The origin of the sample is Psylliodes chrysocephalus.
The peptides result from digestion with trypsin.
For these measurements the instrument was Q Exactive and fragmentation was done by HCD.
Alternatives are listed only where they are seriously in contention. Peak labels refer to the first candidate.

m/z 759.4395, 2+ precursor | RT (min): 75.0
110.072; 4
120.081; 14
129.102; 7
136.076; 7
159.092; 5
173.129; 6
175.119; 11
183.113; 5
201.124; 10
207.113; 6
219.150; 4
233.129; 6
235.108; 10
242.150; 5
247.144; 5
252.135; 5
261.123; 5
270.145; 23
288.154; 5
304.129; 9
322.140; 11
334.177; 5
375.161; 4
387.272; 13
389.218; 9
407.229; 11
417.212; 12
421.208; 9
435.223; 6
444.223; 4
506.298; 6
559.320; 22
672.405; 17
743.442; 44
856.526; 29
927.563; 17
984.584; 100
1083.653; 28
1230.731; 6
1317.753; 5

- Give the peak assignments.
  175.119 y(1) +R | 387.272 y(3) +LV | 559.320 y(5) +GD | 672.405 y(6) +I | 743.442 y(7) +A | 856.526 y(8) +I | 927.563 y(9) +A | 984.584 y(10) +G | 1083.653 y(11) +V | 1230.731 y(12) +F | 1317.753 y(13) +S | 201.124 b(2) +LS | 288.154 b(3) +S | 435.223 b(4) +F | 183.113 b(2)-H2O | 270.145 b(3)-H2O | 417.212 b(4)-H2O | 173.129 a(2) | 407.229 a(4) | 207.113 SF-CO internal | 219.150 FV-CO internal | 235.108 SF internal | 242.150 GAI internal | 247.144 FV internal | 304.129 SSF-H2O internal | 322.140 SSF internal | 334.177 SFV internal | 421.208 SSFV internal | 120.081 Imm-F

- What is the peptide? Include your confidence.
  LSSFVGAIAIGDLVR
ID confidence: near certain, 99%
Could also be: none